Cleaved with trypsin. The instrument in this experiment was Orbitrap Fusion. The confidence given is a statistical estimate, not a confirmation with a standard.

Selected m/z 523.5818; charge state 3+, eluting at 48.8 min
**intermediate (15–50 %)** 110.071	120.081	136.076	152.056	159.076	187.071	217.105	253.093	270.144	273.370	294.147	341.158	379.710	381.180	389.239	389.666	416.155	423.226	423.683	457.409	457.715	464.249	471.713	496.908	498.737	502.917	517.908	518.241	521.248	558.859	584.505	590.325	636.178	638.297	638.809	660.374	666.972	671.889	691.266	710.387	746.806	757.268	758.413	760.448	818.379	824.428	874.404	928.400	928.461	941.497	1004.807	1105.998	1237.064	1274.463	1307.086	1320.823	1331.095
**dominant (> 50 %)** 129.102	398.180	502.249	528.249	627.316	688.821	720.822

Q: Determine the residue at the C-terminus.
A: Lysine [K].

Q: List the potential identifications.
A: KHDYHNFVFSM[Oxidation]K
Probability correct: 0.99

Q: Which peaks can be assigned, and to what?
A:
mz,ion
110.07,Imm-H
120.08,Imm-F
129.10,y1-H2O
136.08,Imm-Y
294.15,y2
341.16,b5++
381.18,y3
389.67,b6-NH3++
398.18,b6++
416.16,internal HDY
464.25,y4-CH4SO
471.71,b7++
502.25,parent-CH4SO+++
517.91,parent-NH3+++
518.24,parent-NH3+++ isotope
521.25,b8++
528.25,y4
627.32,y5
638.30,b10++
688.82,y11-CH4SO++
710.39,y6-CH4SO
720.82,y11++
824.43,y7-CH4SO